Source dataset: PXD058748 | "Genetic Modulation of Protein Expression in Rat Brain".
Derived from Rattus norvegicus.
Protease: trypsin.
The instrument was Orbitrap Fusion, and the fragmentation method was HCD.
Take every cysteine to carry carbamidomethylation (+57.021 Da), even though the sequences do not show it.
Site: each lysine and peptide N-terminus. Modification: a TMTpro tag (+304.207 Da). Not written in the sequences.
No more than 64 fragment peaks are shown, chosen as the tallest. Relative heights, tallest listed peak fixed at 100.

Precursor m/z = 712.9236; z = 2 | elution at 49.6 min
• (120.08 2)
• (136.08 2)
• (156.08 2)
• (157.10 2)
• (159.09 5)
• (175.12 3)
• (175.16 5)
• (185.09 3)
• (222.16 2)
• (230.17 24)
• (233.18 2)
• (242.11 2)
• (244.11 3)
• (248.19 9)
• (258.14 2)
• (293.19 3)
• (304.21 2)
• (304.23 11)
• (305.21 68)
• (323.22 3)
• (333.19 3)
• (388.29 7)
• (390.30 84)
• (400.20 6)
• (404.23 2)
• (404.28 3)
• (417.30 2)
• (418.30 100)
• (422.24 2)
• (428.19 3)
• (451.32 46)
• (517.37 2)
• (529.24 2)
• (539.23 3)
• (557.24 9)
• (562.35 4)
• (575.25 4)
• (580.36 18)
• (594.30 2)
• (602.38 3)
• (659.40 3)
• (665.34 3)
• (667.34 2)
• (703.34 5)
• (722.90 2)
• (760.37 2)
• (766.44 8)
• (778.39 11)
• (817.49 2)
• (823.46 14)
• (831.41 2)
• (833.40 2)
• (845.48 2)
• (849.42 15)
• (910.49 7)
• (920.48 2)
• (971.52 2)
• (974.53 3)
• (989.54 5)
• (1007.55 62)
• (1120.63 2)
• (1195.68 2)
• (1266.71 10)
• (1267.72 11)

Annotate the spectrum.
451.32 (y1 +K); 580.36 (y2 +E); 766.44 (y3 +W); 823.46 (y4 +G); 910.49 (y5 +S); 1007.55 (y6 +P); 418.30 (b1 +L); 602.38 (b3 +PS); 659.40 (b4 +G); 845.48 (b5 +W); 974.53 (b6 +E); 562.35 (y2-H2O); 989.54 (y6-H2O); 390.30 (a1); 817.49 (a5); 157.10 (int(PS-CO)); 185.09 (int(PS)); 242.11 (int(PSG)); 244.11 (int(GW)); 428.19 (int(PSGW)); 557.24 (int(PSGWE)); 159.09 (imm(W)); 305.21 (intact tag)

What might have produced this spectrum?
LPSGWEK
Estimated confidence: near certain, 99%

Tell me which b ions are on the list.
b1, b3, b4, b5 and b6.

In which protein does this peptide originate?
Peptidyl-prolyl cis-trans isomerase (Pin1, B0BNL2), residues 7 to 13.